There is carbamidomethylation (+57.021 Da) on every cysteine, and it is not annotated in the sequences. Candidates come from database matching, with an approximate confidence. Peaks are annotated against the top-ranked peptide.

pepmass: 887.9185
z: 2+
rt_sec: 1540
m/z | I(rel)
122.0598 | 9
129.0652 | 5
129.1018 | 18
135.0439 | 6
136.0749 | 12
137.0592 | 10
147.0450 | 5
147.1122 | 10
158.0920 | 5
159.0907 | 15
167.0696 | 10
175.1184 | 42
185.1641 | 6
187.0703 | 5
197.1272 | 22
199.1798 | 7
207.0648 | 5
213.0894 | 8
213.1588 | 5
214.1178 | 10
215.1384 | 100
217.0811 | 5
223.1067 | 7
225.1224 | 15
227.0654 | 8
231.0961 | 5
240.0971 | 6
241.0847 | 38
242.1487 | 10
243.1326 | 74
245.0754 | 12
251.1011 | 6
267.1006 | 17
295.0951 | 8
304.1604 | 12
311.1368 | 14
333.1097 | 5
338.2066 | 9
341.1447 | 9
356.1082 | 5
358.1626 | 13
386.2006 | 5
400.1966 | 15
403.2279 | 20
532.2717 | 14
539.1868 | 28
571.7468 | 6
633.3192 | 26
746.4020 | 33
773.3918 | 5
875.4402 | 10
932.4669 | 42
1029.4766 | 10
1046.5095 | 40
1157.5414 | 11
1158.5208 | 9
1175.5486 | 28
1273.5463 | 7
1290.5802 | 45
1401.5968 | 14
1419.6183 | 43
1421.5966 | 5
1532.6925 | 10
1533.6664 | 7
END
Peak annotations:
y1 +R	175.1184
y2 +E	304.1604
y3 +V	403.2279
y4 +E	532.2717
y5 +T	633.3192
y6 +L	746.4020
y7 +E	875.4402
y8 +G	932.4669
y9 +N	1046.5095
y10 +E	1175.5486
y11 +D	1290.5802
y12 +E	1419.6183
y13 +I	1532.6925
b2 +EL	243.1326
y1-NH3	158.0920
y3-NH3	386.2006
y9-NH3	1029.4766
y10-H2O	1157.5414
y10-NH3	1158.5208
y11-NH3	1273.5463
y12-H2O	1401.5968
b2-H2O	225.1224
b3-H2O	338.2066
a2	215.1384
internal GE	187.0703
internal ED-CO	217.0811
internal ED-H2O	227.0654
internal TE	231.0961
internal ED	245.0754
internal IED	358.1626
Assignment: ELIEDENGELTEVER (prob. 99%)
PTMs: none
Precursor mass error: -2.5 ppm
Backbone bonds with an ion: 13 of 14
Precursor neutral mass: 1773.822 Da

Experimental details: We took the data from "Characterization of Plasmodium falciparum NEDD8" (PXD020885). Sample: Saccharomyces cerevisiae. Experimental condition: strain: BY4741; material: anti-HA immunoprecipitate of cell lysate; genotype: rub1 deletion expressing HA-tagged P. falciparum NEDD8; treatment: anti-HA immunoprecipitation; medium: YPD; extract: in-gel tryptic digest. Peptides were generated by digestion with trypsin. Which instrument and fragmentation? Q Exactive HF and HCD.